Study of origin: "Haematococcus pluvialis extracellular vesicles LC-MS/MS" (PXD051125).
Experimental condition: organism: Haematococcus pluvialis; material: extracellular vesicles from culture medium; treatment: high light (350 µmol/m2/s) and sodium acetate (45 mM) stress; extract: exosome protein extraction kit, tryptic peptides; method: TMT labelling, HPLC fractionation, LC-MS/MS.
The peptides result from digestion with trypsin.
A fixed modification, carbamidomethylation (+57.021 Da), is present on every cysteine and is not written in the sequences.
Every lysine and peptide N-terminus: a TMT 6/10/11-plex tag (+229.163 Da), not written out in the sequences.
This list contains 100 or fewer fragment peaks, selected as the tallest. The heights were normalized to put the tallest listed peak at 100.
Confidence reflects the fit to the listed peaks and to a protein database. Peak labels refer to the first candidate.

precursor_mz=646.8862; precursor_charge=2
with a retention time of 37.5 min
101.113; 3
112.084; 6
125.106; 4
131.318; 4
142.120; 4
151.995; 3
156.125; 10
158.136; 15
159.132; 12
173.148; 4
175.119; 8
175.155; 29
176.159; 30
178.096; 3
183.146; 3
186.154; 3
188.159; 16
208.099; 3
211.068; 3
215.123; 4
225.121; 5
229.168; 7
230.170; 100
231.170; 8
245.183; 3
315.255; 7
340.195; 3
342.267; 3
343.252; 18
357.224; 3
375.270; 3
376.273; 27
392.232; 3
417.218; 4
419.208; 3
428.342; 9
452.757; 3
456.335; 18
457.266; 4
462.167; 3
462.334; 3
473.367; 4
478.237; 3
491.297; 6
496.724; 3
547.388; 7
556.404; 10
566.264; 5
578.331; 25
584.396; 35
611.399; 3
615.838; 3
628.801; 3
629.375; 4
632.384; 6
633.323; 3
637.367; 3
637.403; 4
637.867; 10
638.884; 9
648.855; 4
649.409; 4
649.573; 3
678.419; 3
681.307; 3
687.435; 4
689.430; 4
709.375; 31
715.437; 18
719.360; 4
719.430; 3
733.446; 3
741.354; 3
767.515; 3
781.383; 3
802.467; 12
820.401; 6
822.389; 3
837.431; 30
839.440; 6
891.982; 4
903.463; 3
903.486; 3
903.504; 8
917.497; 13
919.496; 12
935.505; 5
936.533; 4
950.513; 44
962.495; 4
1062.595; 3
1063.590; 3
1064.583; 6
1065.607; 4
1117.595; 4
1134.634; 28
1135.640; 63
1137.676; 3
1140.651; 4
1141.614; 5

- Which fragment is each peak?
  376.273 (y1); 491.297 (y2); 578.331 (y3); 709.375 (y4); 837.431 (y5); 950.513 (y6); 343.252 (b1); 456.335 (b2); 584.396 (b3); 715.437 (b4); 802.467 (b5); 917.497 (b6); 820.401 (y5-NH3); 315.255 (a1); 428.342 (a2); 556.404 (a3); 687.435 (a4); 230.170 (tag ion)

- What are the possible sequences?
  LLQMSDK
Posterior probability: 0.99

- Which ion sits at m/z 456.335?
  Peak at m/z 456.335, assigned b2: the first 2 residues (LL), charge 1+.

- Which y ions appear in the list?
  y1, y2, y3, y4, y5 and y6.

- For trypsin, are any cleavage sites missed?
  No missed cleavages.